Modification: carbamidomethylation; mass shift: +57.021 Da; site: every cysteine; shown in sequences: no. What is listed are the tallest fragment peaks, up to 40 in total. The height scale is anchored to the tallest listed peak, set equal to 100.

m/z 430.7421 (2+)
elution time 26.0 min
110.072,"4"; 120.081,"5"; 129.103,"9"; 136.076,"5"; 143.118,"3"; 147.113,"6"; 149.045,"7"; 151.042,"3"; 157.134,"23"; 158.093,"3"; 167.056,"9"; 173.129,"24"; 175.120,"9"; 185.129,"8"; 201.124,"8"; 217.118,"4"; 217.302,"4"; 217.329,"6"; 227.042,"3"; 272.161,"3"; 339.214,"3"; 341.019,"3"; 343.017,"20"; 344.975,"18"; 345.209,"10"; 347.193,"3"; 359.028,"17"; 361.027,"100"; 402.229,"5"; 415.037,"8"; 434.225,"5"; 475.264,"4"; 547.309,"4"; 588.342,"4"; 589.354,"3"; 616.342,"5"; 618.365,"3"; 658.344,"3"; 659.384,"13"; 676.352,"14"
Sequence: AIELSAEK (0.99)
Modified residues: none
Chemical formula: C37H65N9O14
Precursor error: +5.3 ppm
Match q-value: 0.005
Residues the ladder does not order: A1-I2, A6-E7
Assignments: {"129.103": "y1-H2O", "147.113": "y1", "157.134": "a2", "185.129": "b2", "347.193": "y3", "434.225": "y4", "547.309": "y5", "658.344": "y6-H2O", "676.352": "y6"}

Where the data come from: The digesting enzyme was trypsin. The instrument in this experiment was Q Exactive; ions were fragmented by HCD.